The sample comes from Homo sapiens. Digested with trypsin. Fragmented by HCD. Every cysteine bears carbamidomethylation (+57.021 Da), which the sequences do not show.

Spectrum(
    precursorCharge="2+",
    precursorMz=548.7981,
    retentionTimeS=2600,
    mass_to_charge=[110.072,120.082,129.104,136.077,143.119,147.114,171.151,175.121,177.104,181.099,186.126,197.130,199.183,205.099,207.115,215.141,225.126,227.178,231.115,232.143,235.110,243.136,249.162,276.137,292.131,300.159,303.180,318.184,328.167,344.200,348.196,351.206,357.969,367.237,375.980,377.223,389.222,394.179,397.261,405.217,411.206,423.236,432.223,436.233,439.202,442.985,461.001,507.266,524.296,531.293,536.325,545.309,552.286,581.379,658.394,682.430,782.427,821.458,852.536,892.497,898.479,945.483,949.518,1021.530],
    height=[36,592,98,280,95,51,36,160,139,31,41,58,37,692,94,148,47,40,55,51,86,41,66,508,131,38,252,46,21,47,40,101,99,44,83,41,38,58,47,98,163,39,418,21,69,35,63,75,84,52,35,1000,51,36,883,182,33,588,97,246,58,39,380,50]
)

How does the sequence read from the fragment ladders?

The precursor at m/z 548.7981 with charge 2+ has a neutral mass of 1095.582 Da.

y series from the C-terminal end, starting value H2O + H+ (19.018):
y1 175.121: +156.103 = R
y2 232.143: +57.022 = G
y3 303.180: +71.037 = A
y4 432.223: +129.043 = a gap consistent with E
y5 545.309: +113.086 = L/I
y6 658.394: +113.085 = L/I
y7 821.458: +163.064 = Y
y8 892.497: +71.039 = A
y9 949.518: +57.021 = G
Gap between the last y ion and the whole peptide (MH+): 147.07 = F

b series, N-terminal residue first, counted from a proton (1.007):
b2 205.099: +204.092 = a gap that may be F + G (this step gives no order)
b3 276.137: +71.038 = A
b4 439.202: +163.065 = Y
b5 552.286: +113.084 = L/I

Putting the steps together: FGAYLL<gap 129.043>AGR. This is not a full sequence. L is written for L/I.

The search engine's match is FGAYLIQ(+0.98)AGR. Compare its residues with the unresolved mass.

Q(+0.98) weighs 129.043, for the gap of 129.043.
Calculated mass 1095.571 Da; observed 1095.582 Da.

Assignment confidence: secure
Peak labels:
120.08  Imm-F
136.08  Imm-Y
175.12  y1+
177.10  a2+
199.18  internal LI-CO
205.10  b2+
207.12  internal AY-CO
215.14  internal IQ(+0.98)-CO
227.18  internal LI
232.14  y2+
235.11  internal AY
243.14  internal IQ(+0.98)
276.14  b3+
292.13  internal GAY
303.18  y3+
348.20  internal AYL
405.22  internal GAYL
411.21  a4+
432.22  y4+
439.20  b4+
545.31  y5+
552.29  b5+
658.39  y6+
821.46  y7+
892.50  y8+
949.52  y9+